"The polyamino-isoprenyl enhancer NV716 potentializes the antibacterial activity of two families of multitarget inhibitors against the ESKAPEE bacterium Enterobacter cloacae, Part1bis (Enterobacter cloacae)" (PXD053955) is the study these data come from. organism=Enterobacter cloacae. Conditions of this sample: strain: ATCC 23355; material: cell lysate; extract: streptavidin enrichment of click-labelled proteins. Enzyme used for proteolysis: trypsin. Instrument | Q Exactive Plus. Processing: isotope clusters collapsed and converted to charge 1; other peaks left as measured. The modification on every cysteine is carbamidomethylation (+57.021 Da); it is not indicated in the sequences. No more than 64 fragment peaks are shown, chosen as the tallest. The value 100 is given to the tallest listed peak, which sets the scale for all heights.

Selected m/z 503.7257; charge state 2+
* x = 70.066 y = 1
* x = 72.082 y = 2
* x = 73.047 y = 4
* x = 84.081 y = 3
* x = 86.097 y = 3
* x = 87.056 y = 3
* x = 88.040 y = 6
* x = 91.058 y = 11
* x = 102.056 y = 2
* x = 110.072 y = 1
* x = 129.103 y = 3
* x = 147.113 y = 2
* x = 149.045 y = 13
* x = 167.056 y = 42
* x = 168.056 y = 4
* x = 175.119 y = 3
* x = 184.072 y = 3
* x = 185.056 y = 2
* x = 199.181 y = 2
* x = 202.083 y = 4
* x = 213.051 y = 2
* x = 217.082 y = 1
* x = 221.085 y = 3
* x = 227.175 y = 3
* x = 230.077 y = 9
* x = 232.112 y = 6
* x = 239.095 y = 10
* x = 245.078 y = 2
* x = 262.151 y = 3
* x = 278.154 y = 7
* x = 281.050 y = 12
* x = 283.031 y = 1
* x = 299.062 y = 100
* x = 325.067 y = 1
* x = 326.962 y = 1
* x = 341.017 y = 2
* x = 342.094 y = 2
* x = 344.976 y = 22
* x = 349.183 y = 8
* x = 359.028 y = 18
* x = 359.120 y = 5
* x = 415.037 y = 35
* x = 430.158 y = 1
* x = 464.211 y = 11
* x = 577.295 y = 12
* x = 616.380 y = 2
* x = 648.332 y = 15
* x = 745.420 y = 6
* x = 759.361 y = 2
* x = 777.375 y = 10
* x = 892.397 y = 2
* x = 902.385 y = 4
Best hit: NDEALDSSR
Match probability: 0.99
Modified residues: none | Precursor error: +0.5 ppm | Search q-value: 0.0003 | Source protein: UPF0227 protein HWQ14_18755 (HWQ14_18755, A0A7H8UI74) | Location: 134-142 | Organism: Enterobacter cloacae | Order taken from the database: none
Peak annotations: 86.097 = immonium L/I, 87.056 = a_1, 88.040 = immonium D, 102.056 = immonium E, 175.119 = y_1, 202.083 = a_2, 213.051 = b_2-NH3, 230.077 = b_2, 262.151 = y_2, 342.094 = b_3-NH3, 349.183 = y_3, 359.120 = b_3, 430.158 = b_4, 464.211 = y_4, 577.295 = y_5, 648.332 = y_6, 759.361 = y_7-H2O, 777.375 = y_7, 892.397 = y_8